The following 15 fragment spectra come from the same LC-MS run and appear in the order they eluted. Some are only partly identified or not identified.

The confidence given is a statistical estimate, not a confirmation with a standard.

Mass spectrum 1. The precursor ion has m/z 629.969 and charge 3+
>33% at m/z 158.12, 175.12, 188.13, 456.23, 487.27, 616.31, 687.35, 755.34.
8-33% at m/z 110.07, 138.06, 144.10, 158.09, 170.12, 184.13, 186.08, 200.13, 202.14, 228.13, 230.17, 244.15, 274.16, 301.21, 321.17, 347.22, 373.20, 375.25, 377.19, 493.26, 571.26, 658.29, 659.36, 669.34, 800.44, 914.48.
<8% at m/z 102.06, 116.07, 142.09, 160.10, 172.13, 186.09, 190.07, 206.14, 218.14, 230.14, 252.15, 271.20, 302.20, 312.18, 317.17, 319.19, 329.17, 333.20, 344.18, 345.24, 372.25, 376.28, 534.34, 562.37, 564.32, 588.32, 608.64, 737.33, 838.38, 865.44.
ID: [+229.1629]-AADEALNAM[+15.9949]PSN[+0.9840]GSHR at M+1 0.90
Mods: a TMT 6/10/11-plex tag on the N-terminus, oxidation on M9 and deamidation on N12
Formula: C73[13C]4H124N23[15N]O29S
Cleavages seen: 13 of 15
Peak annotations: 687.35 is b5, 616.31 is b4, 456.23 is y4, 755.34 is y7, 487.27 is b3, 175.12 is y1, 800.44 is b6, 230.17 is whole tag, 228.13 is internal LN, 669.34 is b5-H2O, 110.07 is imm H, 571.26 is y5, 658.29 is y6, 301.21 is b1, 914.48 is b7, 158.09 is y1-NH3, 659.36 is a5, 588.32 is a4, 102.06 is imm E, 372.25 is b2, 737.33 is y7-H2O, 838.38 is y8-CH4SO, 186.09 is internal NA, 312.18 is y2

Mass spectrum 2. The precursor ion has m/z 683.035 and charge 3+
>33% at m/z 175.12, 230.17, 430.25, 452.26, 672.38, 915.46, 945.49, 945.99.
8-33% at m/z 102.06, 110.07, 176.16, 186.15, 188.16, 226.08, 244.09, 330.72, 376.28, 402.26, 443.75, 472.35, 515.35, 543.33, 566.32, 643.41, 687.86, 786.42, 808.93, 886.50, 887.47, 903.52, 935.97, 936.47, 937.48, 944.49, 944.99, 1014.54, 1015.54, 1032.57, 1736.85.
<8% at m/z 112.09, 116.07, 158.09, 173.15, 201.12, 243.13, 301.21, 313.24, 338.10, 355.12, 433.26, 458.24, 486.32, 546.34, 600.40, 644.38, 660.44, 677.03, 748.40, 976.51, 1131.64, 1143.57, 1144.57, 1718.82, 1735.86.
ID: [+229.1629]-ELEWEVENEQK[+229.1629]R 0.40
Peak annotations: 230.17 is whole tag, 175.12 is y1, 452.26 is y5^2, 102.06 is imm E, 566.32 is y7^2, 330.72 is y3^2, 1015.54 is b6, 1032.57 is y6, 515.35 is y2-NH3, 903.52 is y5, 886.50 is y5-NH3, 643.41 is y3-NH3, 443.75 is y5-NH3^2, 660.44 is y3, 677.03 is parent-H2O^3, 1131.64 is y7, 112.09 is imm R-NH3, 1144.57 is b7, 158.09 is y1-NH3

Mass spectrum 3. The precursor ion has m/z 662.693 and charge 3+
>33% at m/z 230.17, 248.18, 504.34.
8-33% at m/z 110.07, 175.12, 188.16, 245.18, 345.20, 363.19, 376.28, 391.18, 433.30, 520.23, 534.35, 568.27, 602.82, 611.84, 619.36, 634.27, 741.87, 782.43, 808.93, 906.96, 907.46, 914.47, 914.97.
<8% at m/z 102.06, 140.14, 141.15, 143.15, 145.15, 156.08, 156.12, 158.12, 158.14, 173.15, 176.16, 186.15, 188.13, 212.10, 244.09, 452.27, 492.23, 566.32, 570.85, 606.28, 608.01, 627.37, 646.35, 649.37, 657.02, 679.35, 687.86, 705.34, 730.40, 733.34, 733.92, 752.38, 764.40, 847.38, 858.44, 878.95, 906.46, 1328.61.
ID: [+229.1629]-C[+57.0215]EN[+0.9840]VNK[+229.1629]YDAGK[+229.1629] 0.40
Peak annotations: 230.17 is whole tag, 504.34 is y3, 741.87 is b8^2, 376.28 is y1, 634.27 is b3, 433.30 is y2, 619.36 is y4, 602.82 is b6^2, 782.43 is y5, 733.34 is b4, 847.38 is b5, 627.37 is y7^2, 705.34 is a4, 102.06 is imm E, 657.02 is parent-NH3^3, 606.28 is a3, 244.09 is internal DAG

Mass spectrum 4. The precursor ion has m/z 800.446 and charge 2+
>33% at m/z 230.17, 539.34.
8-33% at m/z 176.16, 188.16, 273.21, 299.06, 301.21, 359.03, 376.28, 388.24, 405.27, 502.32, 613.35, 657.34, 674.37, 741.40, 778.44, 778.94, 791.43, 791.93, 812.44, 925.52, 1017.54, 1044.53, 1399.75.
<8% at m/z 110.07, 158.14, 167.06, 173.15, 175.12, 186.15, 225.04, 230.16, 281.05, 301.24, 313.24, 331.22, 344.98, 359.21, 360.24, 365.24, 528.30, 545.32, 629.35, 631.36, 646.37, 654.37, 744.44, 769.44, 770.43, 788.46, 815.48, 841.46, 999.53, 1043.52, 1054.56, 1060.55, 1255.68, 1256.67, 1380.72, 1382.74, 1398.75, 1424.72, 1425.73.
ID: [+229.1629]-SSRN[+0.9840]IASDYK[+229.1629] 0.55 / [+229.1629]-SSRNIASDYK[+229.1629] at M+1 0.30
The extra dalton could be deamidation or an isotope peak.
Peak annotations (first sequence): 230.17 is whole tag, 539.34 is y2, 791.93 is parent-NH3^2, 376.28 is y1, 791.43 is parent-H2O^2, 812.44 is y5, 925.52 is y6, 741.40 is y4, 1044.53 is b8-NH3, 654.37 is y3, 788.46 is b5

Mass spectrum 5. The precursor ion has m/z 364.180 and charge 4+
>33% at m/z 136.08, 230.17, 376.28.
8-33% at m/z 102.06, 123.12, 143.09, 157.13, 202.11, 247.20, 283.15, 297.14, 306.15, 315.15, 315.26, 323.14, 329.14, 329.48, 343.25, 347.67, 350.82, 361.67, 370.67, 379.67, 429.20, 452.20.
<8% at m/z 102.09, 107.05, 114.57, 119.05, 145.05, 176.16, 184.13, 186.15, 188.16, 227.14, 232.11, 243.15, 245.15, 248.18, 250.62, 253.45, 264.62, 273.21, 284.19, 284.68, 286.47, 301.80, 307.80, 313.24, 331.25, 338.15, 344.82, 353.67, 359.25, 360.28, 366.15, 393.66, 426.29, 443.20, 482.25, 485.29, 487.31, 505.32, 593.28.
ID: [+229.1629]-LM[+15.9949]EEYEK[+229.1629], carrying a calcium ion in place of two protons (+37.947 Da) at an undetermined site 0.90
Peak annotations: 230.17 is whole tag, 376.28 is y1, 136.08 is imm Y, 102.06 is imm E, 343.25 is b1, 315.26 is a1, 593.28 is b3-CH4SO, 426.29 is b2-CH4SO, 505.32 is y2, 487.31 is y2-H2O, 359.25 is y1-NH3

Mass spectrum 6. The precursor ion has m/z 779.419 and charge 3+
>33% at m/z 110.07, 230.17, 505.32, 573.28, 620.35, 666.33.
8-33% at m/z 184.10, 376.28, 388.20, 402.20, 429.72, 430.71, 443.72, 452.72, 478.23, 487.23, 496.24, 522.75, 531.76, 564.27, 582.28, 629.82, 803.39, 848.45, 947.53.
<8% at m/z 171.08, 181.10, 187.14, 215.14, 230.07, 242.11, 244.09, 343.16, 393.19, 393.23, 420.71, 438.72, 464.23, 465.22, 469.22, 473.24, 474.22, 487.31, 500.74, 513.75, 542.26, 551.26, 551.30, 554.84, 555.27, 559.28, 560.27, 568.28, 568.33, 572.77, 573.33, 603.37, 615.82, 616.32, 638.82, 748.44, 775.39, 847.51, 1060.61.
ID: [+229.1629]-YGTDHTSATLIVK[+100.0160]DEK[+229.1629] 0.90
Mods: a TMT 6/10/11-plex tag on the N-terminus, succinylation on K13 and a TMT 6/10/11-plex tag on K16
Formula: C97[13C]8H168N22[15N]2O35
Cleavages seen: 14 of 15
Peak annotations: 573.28 is b9-H2O^2, 666.33 is b4, 505.32 is y2, 620.35 is y3, 110.07 is imm H, 230.17 is whole tag, 452.72 is b6^2, 487.23 is b7-H2O^2, 376.28 is y1, 402.20 is b5^2, 522.75 is b8-H2O^2, 443.72 is b6-H2O^2, 947.53 is y5, 848.45 is y4, 803.39 is b5, 496.24 is b7^2, 531.76 is b8^2, 582.28 is b9^2, 629.82 is b10-H2O^2, 487.31 is y2-H2O, 1060.61 is y6, 638.82 is b10^2, 393.19 is b5-H2O^2, 551.30 is b3, 775.39 is a5, 393.23 is b1, 187.14 is internal TL-CO, 215.14 is internal TL

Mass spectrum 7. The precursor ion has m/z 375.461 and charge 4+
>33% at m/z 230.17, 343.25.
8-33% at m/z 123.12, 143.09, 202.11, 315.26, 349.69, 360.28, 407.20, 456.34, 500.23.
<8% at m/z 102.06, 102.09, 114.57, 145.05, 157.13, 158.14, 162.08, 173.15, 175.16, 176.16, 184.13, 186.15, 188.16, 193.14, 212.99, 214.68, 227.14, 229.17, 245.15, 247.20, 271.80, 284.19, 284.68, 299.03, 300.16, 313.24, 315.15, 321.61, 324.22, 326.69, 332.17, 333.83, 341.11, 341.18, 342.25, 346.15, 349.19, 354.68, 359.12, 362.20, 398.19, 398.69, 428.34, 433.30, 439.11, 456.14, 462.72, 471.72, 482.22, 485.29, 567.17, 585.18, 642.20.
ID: no reliable match

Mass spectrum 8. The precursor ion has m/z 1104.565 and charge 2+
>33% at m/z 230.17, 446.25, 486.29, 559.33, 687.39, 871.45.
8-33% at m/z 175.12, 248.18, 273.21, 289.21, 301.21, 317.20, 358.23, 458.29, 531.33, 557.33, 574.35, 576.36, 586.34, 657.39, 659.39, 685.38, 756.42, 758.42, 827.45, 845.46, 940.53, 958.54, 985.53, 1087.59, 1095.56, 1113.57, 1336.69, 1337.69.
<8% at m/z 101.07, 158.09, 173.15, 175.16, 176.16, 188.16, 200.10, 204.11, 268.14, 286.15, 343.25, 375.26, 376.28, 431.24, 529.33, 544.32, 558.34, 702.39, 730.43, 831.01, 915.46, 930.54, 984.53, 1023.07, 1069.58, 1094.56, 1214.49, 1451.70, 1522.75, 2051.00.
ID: [+229.1629]-AGQAQADLETQYSALQQR at M+1 0.99
Mods: a TMT 6/10/11-plex tag on the N-terminus
Formula: C90[13C]4H152N27[15N]O33
Cleavages seen: 13 of 17
Peak annotations: 230.17 is whole tag, 486.29 is b3, 871.45 is b7, 301.21 is b1, 458.29 is a3, 685.38 is b5, 175.12 is y1, 557.33 is b4, 1337.69 is y11 isotope, 273.21 is a1, 657.39 is a5, 1336.69 is y11, 358.23 is b2, 1113.57 is b9, 756.42 is b6, 1095.56 is parent-NH3^2, 985.53 is b8 isotope, 529.33 is a4, 158.09 is y1-NH3, 1094.56 is y9, 702.39 is y6, 984.53 is b8, 1522.75 is y13, 544.32 is y4, 101.07 is imm Q, 286.15 is y2-NH3, 1451.70 is y12, 431.24 is y3

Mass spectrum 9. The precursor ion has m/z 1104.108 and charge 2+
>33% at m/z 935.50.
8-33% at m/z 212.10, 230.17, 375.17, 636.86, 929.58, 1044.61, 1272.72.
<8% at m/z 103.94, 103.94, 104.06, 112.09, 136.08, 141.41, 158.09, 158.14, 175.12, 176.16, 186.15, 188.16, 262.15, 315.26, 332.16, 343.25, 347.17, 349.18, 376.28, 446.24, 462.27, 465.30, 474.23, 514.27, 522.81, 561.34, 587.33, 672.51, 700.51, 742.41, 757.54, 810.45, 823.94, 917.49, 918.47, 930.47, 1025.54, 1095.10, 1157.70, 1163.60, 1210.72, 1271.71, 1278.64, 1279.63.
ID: [+229.1629]-LK[+229.1629]GGDDLDPNYVLSSR 0.99
Mods: a TMT 6/10/11-plex tag on the N-terminus and a TMT 6/10/11-plex tag on K2
Formula: C91[13C]8H161N23[15N]2O31
Cleavages seen: 13 of 15
Peptide ends: one end was not made by the enzyme
Peak annotations: 935.50 is y8, 1272.72 is b8, 230.17 is whole tag, 1044.61 is b6, 636.86 is b8^2, 929.58 is b5, 375.17 is internal PNY, 212.10 is internal PN, 700.51 is b2, 343.25 is b1, 175.12 is y1, 917.49 is y8-H2O, 918.47 is y8-NH3, 474.23 is internal PNYV, 742.41 is b10^2, 462.27 is y4, 315.26 is a1, 112.09 is imm R-NH3, 1157.70 is b7, 262.15 is y2, 332.16 is y3-NH3, 561.34 is y5, 1163.60 is y10, 823.94 is b11^2, 349.18 is y3, 672.51 is a2, 757.54 is b3, 1278.64 is y11, 158.09 is y1-NH3, 136.08 is imm Y, 1095.10 is parent-H2O^2

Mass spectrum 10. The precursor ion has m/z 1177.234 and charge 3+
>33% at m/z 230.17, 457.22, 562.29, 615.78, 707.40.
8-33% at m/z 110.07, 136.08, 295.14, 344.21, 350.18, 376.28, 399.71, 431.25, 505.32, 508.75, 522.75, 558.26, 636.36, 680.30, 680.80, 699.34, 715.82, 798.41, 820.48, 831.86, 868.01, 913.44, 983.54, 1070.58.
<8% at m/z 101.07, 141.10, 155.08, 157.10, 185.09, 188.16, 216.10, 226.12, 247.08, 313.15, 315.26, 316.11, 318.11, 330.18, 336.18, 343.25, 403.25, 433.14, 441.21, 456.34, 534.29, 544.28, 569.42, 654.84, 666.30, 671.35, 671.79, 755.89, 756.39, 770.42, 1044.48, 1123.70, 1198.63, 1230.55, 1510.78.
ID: [+229.1629]-NSMHVDMADEAYSIGPAPSQQSYLAMEK[+229.1629] at M+1 0.99
Mods: a TMT 6/10/11-plex tag on the N-terminus and a TMT 6/10/11-plex tag on K28
Formula: C146[13C]8H240N36[15N]2O50S3
Cleavages seen: 20 of 27
Peak annotations: 457.22 is b6^2, 615.78 is b9^2, 230.17 is whole tag, 562.29 is b3, 707.40 is y4, 376.28 is y1, 350.18 is b4^2, 680.80 is b10^2 isotope, 680.30 is b10^2, 636.36 is y3, 522.75 is b7^2, 699.34 is b4, 110.07 is imm H, 715.82 is b11^2, 505.32 is y2, 913.44 is b6, 558.26 is b8^2, 820.48 is y5, 798.41 is b5, 431.25 is b2, 1070.58 is y7, 136.08 is imm Y, 295.14 is internal PSQ-H2O, 983.54 is y6, 344.21 is b1, 831.86 is b13-H2O^2, 399.71 is b5^2, 313.15 is internal PSQ, 441.21 is internal PSQQ, 534.29 is a3, 316.11 is internal ADE, 101.07 is imm Q, 671.35 is a4, 155.08 is internal GP, 544.28 is b3-H2O, 318.11 is internal DMA, 1230.55 is b9, 403.25 is a2, 1044.48 is b7, 226.12 is internal GPA, 756.39 is y11^2 isotope, 770.42 is a5, 755.89 is y11^2, 654.84 is y9-H2O^2, 1510.78 is y11, 247.08 is internal DM, 433.14 is internal DMAD, 157.10 is internal PS-CO, 1198.63 is y8, 185.09 is internal PS, 216.10 is internal SQ

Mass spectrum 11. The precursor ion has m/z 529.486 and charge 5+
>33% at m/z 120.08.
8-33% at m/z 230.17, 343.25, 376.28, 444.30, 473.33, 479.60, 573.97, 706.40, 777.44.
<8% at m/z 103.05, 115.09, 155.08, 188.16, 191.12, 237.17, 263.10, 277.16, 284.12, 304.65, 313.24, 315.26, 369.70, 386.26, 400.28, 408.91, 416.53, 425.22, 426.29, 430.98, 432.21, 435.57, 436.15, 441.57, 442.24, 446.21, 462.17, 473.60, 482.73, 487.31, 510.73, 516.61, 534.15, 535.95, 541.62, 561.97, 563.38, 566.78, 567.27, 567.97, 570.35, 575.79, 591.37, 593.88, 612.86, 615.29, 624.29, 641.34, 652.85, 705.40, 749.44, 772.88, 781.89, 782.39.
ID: [+229.1629]-ITFDAFPGEPDK[+229.1629]ELNPK[+229.1629] with a calcium ion in place of two protons (+37.947 Da) (unlocalised) 0.90
Peak annotations: 120.08 is imm F, 230.17 is whole tag, 706.40 is b4, 473.33 is y2, 573.97 is y11^3, 777.44 is b5, 444.30 is b2, 376.28 is y1, 479.60 is y8^3, 343.25 is b1, 237.17 is y2^2, 570.35 is y3-NH3, 408.91 is y6^3, 591.37 is b3, 284.12 is internal PGE, 315.26 is a1, 426.29 is b2-H2O, 155.08 is internal PG, 541.62 is y10^3, 263.10 is internal FD, 425.22 is y5-H2O^2, 749.44 is a5, 612.86 is y6^2, 563.38 is a3

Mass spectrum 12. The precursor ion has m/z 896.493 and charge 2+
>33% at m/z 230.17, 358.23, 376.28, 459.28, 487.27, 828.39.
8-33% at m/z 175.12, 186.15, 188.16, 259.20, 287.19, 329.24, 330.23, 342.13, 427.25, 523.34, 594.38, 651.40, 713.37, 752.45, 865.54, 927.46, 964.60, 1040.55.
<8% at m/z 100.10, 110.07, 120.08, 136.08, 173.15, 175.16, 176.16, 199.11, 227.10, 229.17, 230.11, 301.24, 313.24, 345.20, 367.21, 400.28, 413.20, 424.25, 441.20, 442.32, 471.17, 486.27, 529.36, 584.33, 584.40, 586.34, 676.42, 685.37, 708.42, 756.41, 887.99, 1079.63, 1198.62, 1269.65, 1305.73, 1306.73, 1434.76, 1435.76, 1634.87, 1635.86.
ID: no peptide assigned

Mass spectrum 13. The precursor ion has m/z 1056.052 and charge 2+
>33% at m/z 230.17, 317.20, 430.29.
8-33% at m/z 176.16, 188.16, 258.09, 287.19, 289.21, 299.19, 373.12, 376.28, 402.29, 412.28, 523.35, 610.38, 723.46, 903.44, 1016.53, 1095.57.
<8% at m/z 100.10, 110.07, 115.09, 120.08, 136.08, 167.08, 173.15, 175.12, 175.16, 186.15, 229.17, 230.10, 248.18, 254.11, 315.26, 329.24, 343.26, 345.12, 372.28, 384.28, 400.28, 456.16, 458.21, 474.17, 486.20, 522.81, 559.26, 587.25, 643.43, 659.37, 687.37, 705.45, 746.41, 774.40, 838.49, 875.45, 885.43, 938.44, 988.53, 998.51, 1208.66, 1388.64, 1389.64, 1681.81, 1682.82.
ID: [+229.1629]-SLPC[+57.0215]SELPC[+57.0215]DLSFK[+229.1629] 0.99
Mods: a TMT 6/10/11-plex tag on the N-terminus, carbamidomethylation on C4, carbamidomethylation on C9 and a TMT 6/10/11-plex tag on K14
Formula: C87[13C]8H153N19[15N]2O28S2
Cleavages seen: 12 of 13
Peptide ends: one end was not made by the enzyme
Peak annotations: 230.17 is whole tag, 317.20 is b1, 430.29 is b2, 376.28 is y1, 402.29 is a2, 723.46 is y4, 289.21 is a1, 1095.57 is y7, 903.44 is b6, 610.38 is y3, 523.35 is y2, 1016.53 is b7, 258.09 is internal PC[+57.0215], 412.28 is b2-H2O, 373.12 is internal PC[+57.0215]D, 875.45 is a6, 120.08 is imm F, 474.17 is internal PC[+57.0215]SE, 687.37 is b4, 774.40 is b5, 1682.82 is y12 isotope, 659.37 is a4, 1208.66 is y8, 988.53 is a7, 587.25 is internal PC[+57.0215]SEL, 230.10 is internal PC[+57.0215]-CO, 345.12 is internal PC[+57.0215]S, 838.49 is y5, 486.20 is internal LPC[+57.0215]D, 885.43 is b6-H2O, 1389.64 is b10 isotope, 746.41 is a5, 1681.81 is y12, 1388.64 is b10, 998.51 is y6, 705.45 is y4-H2O, 458.21 is internal LPC[+57.0215]S

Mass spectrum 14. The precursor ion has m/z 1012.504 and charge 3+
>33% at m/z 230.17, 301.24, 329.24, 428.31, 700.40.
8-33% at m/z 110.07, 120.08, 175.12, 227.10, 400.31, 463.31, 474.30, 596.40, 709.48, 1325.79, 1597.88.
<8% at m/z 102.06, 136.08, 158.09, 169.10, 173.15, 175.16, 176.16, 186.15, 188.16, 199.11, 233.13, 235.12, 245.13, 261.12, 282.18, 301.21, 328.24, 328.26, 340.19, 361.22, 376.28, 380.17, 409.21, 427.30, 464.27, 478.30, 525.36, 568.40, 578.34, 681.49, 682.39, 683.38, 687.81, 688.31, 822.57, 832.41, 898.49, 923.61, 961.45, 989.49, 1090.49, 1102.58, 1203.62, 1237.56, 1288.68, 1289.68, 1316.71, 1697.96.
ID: [+229.1629]-AYED[-18.0106]AAEEFHPYIPFFATFDSK[+229.1629] 0.35 / [+229.1629]-AYE[-18.0106]DAAEEFHPYIPFFATFDSK[+229.1629] 0.05
The peaks do not settle the modification site.
Peak annotations (first sequence): 230.17 is whole tag, 110.07 is imm H, 463.31 is y2, 120.08 is imm F, 1090.49 is b8, 376.28 is y1, 1237.56 is b9, 1289.68 is y9 isotope, 961.45 is b7, 832.41 is b6, 301.21 is b1, 464.27 is b2, 1288.68 is y9, 688.31 is b10^2 isotope, 687.81 is b10^2, 578.34 is y3, 102.06 is imm E, 136.08 is imm Y

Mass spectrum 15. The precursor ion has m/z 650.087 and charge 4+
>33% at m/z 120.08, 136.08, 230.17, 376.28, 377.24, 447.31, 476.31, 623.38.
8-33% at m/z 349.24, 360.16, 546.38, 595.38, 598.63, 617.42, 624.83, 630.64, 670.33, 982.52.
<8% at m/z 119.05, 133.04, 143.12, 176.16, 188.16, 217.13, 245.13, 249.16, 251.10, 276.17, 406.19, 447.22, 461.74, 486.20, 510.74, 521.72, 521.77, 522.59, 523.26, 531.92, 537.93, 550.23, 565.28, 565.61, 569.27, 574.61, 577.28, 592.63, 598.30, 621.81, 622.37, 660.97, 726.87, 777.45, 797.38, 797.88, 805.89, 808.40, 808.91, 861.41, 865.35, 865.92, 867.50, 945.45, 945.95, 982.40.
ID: [+229.1629]-FVFPFDYLPAEQVC[+57.0215]AVAK[+229.1629] with a calcium ion in place of two protons (+37.947 Da); the site is not settled 0.90
Peak annotations: 623.38 is b3, 476.31 is b2, 447.31 is y2, 230.17 is whole tag, 136.08 is imm Y, 376.28 is y1, 120.08 is imm F, 377.24 is b1, 982.52 is b6, 670.33 is y10^2, 360.16 is internal PFD, 546.38 is y3, 617.42 is y4, 595.38 is a3, 349.24 is a1, 217.13 is internal FP-CO, 777.45 is y5, 577.28 is y8-H2O^2, 726.87 is y11^2, 245.13 is internal FP, 808.91 is y12^2 isotope, 621.81 is y9^2, 865.92 is y13^2, 133.04 is imm C(cam), 867.50 is b5, 808.40 is y12^2

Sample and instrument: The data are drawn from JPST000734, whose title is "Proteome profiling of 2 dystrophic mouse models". The sample material stems from Mus musculus. Sample details: strain: C57BL/6 background; material: tibialis anterior muscle; health: mixed: healthy and Duchenne muscular dystrophy models; multiplexed genotypes: wild type, mdx, mdx52 (3 mice each); fraction: IEF fraction 40. Proteins were subjected to digestion with trypsin. These are HCD spectra acquired on Q Exactive.